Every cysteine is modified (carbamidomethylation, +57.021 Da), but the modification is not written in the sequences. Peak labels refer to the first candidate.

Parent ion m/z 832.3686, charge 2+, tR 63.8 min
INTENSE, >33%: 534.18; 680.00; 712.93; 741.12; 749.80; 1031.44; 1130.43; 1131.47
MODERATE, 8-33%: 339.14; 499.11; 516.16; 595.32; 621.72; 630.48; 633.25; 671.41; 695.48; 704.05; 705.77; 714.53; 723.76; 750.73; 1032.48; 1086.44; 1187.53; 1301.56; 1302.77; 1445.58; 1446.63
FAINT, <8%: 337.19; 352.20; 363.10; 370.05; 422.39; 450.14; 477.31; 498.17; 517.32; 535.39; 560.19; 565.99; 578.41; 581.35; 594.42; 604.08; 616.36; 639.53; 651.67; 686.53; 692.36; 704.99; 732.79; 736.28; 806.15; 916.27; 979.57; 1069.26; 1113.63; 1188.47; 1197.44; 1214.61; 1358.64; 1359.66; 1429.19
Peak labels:
  363.10 y4
  477.31 y5 +N
  534.18 y6 +G
  633.25 y7 +V
  1086.44 y11
  1214.61 y12 +Q
  712.93 y14^2 +PL
  337.19 b3 +(pyro)-QQP
  450.14 b4 +L
  578.41 b5 +Q
  692.36 b6 +N
  916.27 b8 +HS
  1031.44 b9 +D
  1130.43 b10 +V
  1187.53 b11 +G
  1301.56 b12 +N
  1358.64 b13 +G
  680.00 b13^2
  1445.58 b14 +S
  723.76 b14^2
  1197.44 y12-17
  560.19 b5-18
  516.16 y6-18 or b9^2
  1032.48 b9+i
  1131.47 b10+i
  1188.47 b11+i
  1359.66 b13+i
  1446.63 b14+i
Best match: (pyro)-QQPLQNHSDVGNGSAE (confidence 99%)
PTMs: cyclisation to pyroglutamate on the N-terminus
Calculated mass: 1662.7234 Da
Precursor error: -0.4 ppm
Share of listed intensity explained: 59%
Backbone bonds with an ion: 12 of 15
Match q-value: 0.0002
Protein match: Pre-mRNA-splicing factor srp2 (srp2, P78814)
Taxon: Schizosaccharomyces pombe
Measured neutral mass: 1662.723 Da
Order taken from the database: Q1-Q2, H7-S8, A15-E16

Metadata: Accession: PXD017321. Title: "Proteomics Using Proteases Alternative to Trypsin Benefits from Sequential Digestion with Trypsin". Sample from Schizosaccharomyces pombe OY26. Conditions of this sample: strain: oy26; material: whole cell lysate; extract: in-gel digest with GluC. Digested with Glu-C. Data were collected with CID fragmentation on LTQ Orbitrap Elite. The fragment scans are low resolution (about ±0.5 m/z).